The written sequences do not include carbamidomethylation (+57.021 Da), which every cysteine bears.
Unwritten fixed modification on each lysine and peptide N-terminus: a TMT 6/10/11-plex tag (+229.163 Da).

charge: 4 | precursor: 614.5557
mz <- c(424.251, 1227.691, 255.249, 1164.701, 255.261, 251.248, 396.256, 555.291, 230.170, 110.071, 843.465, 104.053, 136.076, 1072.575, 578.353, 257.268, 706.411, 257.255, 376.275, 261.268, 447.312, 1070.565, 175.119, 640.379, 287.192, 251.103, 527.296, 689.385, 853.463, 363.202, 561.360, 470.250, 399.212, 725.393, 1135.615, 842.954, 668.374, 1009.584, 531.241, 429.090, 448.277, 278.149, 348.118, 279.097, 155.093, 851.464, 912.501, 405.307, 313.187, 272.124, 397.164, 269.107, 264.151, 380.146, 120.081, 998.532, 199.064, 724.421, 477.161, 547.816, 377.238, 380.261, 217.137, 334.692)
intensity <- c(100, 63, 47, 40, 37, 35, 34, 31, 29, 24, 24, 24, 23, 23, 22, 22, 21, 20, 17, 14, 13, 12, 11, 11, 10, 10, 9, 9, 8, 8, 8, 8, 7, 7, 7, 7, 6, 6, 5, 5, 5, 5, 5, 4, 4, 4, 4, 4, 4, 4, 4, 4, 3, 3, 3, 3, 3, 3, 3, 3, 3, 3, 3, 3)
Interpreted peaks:
ion	m/z
y1	376.275
y2	447.312
y3	578.353
y4	706.411
y5	843.465
b1	287.192
b2	424.251
b3	555.291
b3(2+)	278.149
b4	668.374
b4(2+)	334.692
b5	725.393
b5(2+)	363.202
b7(2+)	470.250
y4-NH3	689.385
a2	396.256
a3	527.296
a4	640.379
int YS	251.103
int HM	269.107
int GVD	272.124
int DY	279.097
int YSE	380.146
int MHQ	397.164
imm(M)	104.053
imm(H)	110.071
imm(Y)	136.076
intact tag	230.170
Proposed peptide: GHMIGVDYSEYMHQMAK (99%)
Modifications: only the fixed ones; Molecular formula: C102[13C]8H169N25[15N]2O30S3; Theoretical neutral mass: 2454.1900 Da; Precursor error: +1.5 ppm; Species: Cyprinodon variegatus

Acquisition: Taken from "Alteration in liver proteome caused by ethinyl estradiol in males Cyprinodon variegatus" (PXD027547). The specimen is from Cyprinodon variegatus. Enzymatic digestion was performed using trypsin. Instrument used: LTQ Orbitrap Elite.